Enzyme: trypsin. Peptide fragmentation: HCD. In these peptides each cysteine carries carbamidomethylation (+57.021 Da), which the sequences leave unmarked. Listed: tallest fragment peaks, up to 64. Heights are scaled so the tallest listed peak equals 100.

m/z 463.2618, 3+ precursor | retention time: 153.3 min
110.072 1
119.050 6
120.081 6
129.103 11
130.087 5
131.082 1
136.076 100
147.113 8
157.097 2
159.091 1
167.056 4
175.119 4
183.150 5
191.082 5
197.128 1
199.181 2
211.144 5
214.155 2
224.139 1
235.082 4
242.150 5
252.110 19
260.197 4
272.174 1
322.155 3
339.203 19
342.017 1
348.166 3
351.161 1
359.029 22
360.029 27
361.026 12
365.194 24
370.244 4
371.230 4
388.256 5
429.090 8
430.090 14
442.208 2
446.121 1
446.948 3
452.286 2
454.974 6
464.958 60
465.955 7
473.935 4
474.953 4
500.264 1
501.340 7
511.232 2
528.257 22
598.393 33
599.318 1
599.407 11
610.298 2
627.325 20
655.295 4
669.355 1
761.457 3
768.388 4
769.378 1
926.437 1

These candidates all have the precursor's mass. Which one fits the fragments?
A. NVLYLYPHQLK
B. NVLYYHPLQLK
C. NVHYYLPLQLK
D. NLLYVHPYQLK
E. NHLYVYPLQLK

NHLYVYPLQLK (E). Matched b and y ions per candidate: 3 for A, 5 for B, 5 for C, 3 for D and 10 for E.

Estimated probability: 0.99
Fragment assignments:
136.076: Imm-Y
598.393: y5
365.194: b3
528.257: b4
627.325: b5
339.203: internal PLQ
252.110: b2
129.103: y1-H2O
147.113: y1
501.340: y4
211.144: internal PL
183.150: internal PL-CO
130.087: y1-NH3
242.150: internal LQ
388.256: y3
371.230: y3-NH3
235.082: b2-NH3
370.244: y3-H2O
260.197: y2
761.457: y6
348.166: b3-NH3
610.298: b5-NH3
452.286: internal PLQL
214.155: internal LQ-CO
511.232: b4-NH3
110.072: Imm-H
500.264: a4